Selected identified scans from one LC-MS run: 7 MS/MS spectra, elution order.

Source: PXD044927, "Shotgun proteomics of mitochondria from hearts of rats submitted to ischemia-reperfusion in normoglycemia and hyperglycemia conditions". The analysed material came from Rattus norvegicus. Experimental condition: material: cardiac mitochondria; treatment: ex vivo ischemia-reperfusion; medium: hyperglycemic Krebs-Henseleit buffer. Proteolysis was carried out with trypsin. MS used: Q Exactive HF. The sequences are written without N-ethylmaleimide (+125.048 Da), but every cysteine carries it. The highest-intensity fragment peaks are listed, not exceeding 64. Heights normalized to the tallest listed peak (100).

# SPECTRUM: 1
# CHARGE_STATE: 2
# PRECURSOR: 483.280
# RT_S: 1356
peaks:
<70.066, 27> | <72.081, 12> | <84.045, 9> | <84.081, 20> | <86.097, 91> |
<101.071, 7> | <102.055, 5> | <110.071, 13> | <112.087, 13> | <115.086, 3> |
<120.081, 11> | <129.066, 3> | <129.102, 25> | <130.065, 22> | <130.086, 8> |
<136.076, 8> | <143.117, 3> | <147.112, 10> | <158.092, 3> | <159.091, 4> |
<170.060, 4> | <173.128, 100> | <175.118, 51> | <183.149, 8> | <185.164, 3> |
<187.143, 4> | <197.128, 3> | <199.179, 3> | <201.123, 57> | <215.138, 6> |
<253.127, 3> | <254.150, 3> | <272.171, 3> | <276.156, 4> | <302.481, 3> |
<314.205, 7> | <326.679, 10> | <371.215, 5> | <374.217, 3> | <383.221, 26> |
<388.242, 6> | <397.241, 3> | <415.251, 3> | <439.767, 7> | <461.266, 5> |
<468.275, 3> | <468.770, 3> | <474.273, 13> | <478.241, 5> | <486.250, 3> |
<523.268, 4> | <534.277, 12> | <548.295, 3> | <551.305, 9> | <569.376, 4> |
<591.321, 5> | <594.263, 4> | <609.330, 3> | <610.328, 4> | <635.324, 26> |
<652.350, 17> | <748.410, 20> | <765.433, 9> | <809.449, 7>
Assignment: SLLTYGRR
Estimated confidence: very high
Elemental formula: C42H72N14O12
Fragment assignments:
  86.097 immonium L/I
  112.087 immonium R-NH3
  136.076 immonium Y
  158.092 y1-NH3
  173.128 a2
  175.118 y1
  187.143 internal LT-CO
  197.128 internal LT-H2O
  201.123 b2
  215.138 internal LT
  276.156 y4^2
  314.205 b3
  326.679 y5^2
  371.215 y3-NH3
  374.217 y6-H2O^2
  383.221 y6^2
  388.242 y3
  397.241 b4-H2O
  415.251 b4
  439.767 y7^2
  474.273 prec-H2O^2
  478.241 internal TYGR
  534.277 y4-NH3
  551.305 y4
  635.324 y5-NH3
  652.350 y5
  748.410 y6-NH3
  765.433 y6

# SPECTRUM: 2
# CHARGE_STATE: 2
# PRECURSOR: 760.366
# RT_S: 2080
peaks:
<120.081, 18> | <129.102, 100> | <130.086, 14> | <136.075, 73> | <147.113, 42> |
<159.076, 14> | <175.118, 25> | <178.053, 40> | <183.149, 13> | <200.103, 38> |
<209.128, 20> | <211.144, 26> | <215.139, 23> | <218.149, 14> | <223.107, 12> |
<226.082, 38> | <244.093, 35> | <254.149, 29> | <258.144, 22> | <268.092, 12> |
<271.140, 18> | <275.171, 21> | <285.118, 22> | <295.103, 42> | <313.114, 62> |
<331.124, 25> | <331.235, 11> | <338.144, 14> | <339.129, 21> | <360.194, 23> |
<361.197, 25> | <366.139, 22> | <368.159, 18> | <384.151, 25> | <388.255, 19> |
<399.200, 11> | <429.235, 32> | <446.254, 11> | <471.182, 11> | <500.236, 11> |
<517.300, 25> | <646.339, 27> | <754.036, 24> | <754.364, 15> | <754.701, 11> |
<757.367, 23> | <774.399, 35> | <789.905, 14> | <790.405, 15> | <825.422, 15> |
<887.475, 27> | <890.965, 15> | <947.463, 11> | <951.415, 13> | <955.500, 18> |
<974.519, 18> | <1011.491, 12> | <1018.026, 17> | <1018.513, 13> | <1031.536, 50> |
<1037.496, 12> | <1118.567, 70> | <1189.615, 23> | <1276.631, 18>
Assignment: ENSASGSIQEELQK
Estimated confidence: very high
Elemental formula: C61H102N18O27
Fragment assignments:
  129.102 y1-H2O
  130.086 y1-NH3
  147.113 y1
  159.076 internal SA
  226.082 b2-H2O
  244.093 b2
  258.144 y2-NH3
  275.171 y2
  313.114 b3-H2O
  331.124 b3
  384.151 b4-H2O
  388.255 y3
  471.182 b5-H2O
  500.236 internal IQEE
  517.300 y4
  646.339 y5
  757.367 y6-NH3
  774.399 y6
  887.475 y7
  974.519 y8
  1031.536 y9
  1118.567 y10
  1189.615 y11
  1276.631 y12

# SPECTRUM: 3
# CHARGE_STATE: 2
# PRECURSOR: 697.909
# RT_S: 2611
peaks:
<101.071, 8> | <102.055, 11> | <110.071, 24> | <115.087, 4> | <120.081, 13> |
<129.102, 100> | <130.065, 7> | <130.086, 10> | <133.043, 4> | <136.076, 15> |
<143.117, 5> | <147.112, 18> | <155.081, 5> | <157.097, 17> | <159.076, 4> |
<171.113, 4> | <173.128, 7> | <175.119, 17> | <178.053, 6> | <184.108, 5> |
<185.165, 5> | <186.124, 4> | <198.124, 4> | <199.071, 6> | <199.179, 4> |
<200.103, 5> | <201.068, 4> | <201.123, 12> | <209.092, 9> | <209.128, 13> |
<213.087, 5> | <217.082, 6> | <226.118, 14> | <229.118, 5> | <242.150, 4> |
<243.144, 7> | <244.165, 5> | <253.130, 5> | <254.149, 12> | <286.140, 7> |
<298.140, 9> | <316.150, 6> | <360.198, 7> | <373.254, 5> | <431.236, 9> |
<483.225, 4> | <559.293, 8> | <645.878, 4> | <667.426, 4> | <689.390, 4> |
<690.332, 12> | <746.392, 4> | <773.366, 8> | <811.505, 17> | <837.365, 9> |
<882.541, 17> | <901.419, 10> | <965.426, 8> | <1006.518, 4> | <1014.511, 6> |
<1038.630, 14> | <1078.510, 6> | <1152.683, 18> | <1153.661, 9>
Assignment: NKNGVAPIIDVVR
Estimated confidence: very high
Elemental formula: C61H107N19O18
Fragment assignments:
  175.119 y1
  226.118 b2-NH3
  243.144 b2
  373.254 y3
  689.390 prec-NH3^2
  811.505 y7
  882.541 y8
  1038.630 y10
  1152.683 y11

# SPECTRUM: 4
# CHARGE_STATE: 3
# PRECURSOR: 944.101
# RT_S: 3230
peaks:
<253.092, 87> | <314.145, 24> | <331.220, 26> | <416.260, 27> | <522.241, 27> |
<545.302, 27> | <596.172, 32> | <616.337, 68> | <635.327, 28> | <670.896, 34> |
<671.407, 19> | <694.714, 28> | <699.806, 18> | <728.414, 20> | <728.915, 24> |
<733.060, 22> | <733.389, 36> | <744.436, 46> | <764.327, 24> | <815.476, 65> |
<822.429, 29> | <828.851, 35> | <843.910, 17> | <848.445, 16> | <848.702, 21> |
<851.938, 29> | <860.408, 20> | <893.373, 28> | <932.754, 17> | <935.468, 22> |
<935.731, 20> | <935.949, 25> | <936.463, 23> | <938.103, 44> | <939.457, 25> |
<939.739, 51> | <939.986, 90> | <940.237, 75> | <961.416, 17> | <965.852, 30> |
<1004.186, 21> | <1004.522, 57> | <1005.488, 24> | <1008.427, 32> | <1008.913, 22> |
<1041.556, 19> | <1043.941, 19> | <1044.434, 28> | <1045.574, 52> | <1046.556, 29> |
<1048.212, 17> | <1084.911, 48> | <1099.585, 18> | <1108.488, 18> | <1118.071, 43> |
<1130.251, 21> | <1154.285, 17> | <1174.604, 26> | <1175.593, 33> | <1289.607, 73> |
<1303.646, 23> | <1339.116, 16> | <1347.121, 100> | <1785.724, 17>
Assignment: HDCDLLREQYEEETEAKAELQR
Estimated confidence: very high
Elemental formula: C118H184N34O45S
Fragment assignments:
  253.092 b2
  416.260 y3
  545.302 y4
  596.172 b4
  616.337 y5
  699.806 b10^2
  744.436 y6
  764.327 b11^2
  815.476 y7
  828.851 b12^2
  893.373 b13^2
  938.103 prec-H2O^3
  961.416 b7-NH3
  1008.427 b15^2
  1043.941 b16^2
  1044.434 b16^2 iso1
  1045.574 y9
  1118.071 y18^2
  1174.604 y10
  1175.593 y19^2
  1289.607 y20^2
  1303.646 y11
  1347.121 y21^2
  1785.724 b13

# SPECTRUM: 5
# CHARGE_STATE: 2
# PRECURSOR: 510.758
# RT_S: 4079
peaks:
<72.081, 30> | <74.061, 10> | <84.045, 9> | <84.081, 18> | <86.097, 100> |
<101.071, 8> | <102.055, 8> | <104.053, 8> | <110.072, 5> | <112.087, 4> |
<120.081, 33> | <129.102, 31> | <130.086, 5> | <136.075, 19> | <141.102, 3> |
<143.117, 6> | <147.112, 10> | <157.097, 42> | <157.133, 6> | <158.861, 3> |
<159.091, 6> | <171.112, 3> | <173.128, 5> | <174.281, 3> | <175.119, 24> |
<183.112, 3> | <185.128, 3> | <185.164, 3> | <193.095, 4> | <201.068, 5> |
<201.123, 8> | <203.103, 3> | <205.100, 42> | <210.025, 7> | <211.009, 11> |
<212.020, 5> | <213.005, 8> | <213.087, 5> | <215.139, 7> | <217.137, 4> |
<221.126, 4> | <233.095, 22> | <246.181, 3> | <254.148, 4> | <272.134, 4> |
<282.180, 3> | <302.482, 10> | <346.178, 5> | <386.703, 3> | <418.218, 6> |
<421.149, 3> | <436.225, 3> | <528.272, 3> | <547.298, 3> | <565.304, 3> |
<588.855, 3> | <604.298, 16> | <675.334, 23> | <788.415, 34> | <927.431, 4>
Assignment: TMLAWGWR
Estimated confidence: very high
Elemental formula: C48H69N13O10S
Fragment assignments:
  74.061 a1
  86.097 immonium L/I
  104.053 immonium M
  112.087 immonium R-NH3
  157.133 internal LA-CO
  159.091 immonium W
  175.119 y1
  185.128 internal LA
  205.100 a2
  233.095 b2
  346.178 b3
  418.218 y3
  604.298 y4
  675.334 y5
  788.415 y6

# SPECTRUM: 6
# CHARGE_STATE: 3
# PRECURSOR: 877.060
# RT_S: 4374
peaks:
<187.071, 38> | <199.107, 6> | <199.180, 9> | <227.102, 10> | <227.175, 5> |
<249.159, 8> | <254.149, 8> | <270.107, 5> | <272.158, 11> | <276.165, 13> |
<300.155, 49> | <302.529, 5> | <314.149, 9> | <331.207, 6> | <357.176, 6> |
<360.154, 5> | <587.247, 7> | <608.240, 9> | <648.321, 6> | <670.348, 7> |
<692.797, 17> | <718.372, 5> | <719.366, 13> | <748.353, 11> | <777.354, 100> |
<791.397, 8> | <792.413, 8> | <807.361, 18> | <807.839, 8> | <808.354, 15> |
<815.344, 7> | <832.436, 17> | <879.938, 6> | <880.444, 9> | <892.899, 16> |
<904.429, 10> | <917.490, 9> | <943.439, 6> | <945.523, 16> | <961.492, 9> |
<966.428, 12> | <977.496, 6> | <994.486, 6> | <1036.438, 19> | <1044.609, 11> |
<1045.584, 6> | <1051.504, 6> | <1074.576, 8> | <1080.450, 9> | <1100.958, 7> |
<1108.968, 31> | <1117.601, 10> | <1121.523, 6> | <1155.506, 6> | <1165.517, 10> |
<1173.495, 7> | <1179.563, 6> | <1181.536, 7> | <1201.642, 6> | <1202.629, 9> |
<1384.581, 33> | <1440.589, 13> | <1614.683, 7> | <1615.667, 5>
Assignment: GELLGCFGLTEPNHGSDPGSMETR
Estimated confidence: very high
Elemental formula: C110H169N31O40S2
Fragment assignments:
  187.071 b2
  199.107 internal EP-CO
  199.180 internal LL-CO
  227.102 internal EP
  227.175 internal LL
  270.107 internal DPG
  272.158 a3
  276.165 y2
  300.155 b3
  587.247 y11^2
  608.240 internal PNHGSD
  692.797 y13^2
  777.354 y7
  807.839 y15^2
  892.899 y17^2
  966.428 y18^2
  1036.438 y10
  1080.450 y19^2
  1108.968 y20^2
  1155.506 y11-H2O
  1165.517 y21^2
  1173.495 y11
  1384.581 y13
  1614.683 y15

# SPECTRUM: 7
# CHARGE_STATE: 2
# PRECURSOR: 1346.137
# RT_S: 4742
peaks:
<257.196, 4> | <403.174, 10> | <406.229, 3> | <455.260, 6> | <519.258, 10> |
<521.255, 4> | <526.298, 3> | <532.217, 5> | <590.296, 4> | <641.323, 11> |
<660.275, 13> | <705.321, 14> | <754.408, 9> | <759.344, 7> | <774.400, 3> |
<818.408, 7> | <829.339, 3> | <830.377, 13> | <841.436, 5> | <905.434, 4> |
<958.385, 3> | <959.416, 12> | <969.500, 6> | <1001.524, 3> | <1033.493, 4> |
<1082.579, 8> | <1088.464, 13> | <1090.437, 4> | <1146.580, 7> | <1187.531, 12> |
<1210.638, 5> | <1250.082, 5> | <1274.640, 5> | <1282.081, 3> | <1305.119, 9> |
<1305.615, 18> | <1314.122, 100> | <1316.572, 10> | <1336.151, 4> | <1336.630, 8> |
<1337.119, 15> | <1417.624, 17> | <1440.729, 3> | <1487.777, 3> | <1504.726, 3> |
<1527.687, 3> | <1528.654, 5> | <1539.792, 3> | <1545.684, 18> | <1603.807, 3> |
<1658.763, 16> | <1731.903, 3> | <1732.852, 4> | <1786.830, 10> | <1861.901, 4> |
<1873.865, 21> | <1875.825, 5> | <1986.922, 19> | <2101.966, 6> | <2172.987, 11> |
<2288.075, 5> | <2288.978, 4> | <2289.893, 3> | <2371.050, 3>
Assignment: KKM(ox)DADLSQLQTEVEEAVQECR
Estimated confidence: very high
Elemental formula: C110H183N31O43S2
Fragment assignments:
  257.196 b2
  403.174 y2
  455.260 b4-CH4SO
  519.258 b4
  526.298 b5-CH4SO
  532.217 y3
  590.296 b5
  641.323 b6-CH4SO
  660.275 y4
  705.321 b6
  754.408 b7-CH4SO
  759.344 y5
  818.408 b7
  830.377 y6
  841.436 b8-CH4SO
  905.434 b8
  959.416 y7
  969.500 b9-CH4SO
  1033.493 b9
  1082.579 b10-CH4SO
  1088.464 y8
  1146.580 b10
  1187.531 y9
  1210.638 b11-CH4SO
  1250.082 b21-H2O^2
  1274.640 b11
  1282.081 y21^2
  1314.122 prec-CH4SO^2
  1316.572 y10
  1337.119 prec-H2O^2
  1417.624 y11
  1440.729 b13-CH4SO
  1504.726 b13
  1527.687 y12-H2O
  1528.654 y12-NH3
  1539.792 b14-CH4SO
  1545.684 y12
  1603.807 b14
  1658.763 y13
  1732.852 b15
  1786.830 y14
  1873.865 y15
  1986.922 y16
  2101.966 y17
  2172.987 y18
  2371.050 y20-CH4SO